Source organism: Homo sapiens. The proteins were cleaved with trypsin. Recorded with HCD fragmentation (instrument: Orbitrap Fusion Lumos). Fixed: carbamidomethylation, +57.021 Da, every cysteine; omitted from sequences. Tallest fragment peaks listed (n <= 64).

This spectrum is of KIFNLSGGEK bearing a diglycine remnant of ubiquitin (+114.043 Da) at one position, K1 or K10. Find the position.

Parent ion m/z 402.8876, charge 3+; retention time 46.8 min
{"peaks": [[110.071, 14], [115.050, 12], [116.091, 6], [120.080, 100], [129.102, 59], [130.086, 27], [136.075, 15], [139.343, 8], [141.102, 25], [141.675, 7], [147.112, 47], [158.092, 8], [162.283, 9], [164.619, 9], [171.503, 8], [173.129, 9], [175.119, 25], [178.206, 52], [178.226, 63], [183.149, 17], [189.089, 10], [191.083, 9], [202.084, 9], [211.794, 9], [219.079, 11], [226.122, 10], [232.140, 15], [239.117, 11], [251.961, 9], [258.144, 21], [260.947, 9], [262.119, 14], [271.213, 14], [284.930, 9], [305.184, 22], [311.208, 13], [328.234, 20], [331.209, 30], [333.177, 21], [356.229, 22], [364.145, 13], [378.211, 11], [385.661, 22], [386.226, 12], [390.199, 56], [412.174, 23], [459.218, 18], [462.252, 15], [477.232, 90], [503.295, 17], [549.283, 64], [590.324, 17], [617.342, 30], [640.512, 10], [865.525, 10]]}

The site turns out to be K1: K(gg)IFNLSGGEK. The modification must be on K1, not on K10, to fit y1 at 147.112, y5 at 477.232 and b4 at 617.342.

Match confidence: very high, 99%
Assigned peaks: 115.05 (internal-GG); 120.08 (imm F); 129.10 (y1-H2O); 130.09 (y1-NH3); 147.11 (y1); 202.08 (internal-SGG); 239.12 (y5^2); 258.14 (y2-H2O); 262.12 (internal-FN); 328.23 (a2); 333.18 (y3); 356.23 (b2); 390.20 (y4); 459.22 (y5-H2O); 477.23 (y5); 503.30 (b3); 617.34 (b4)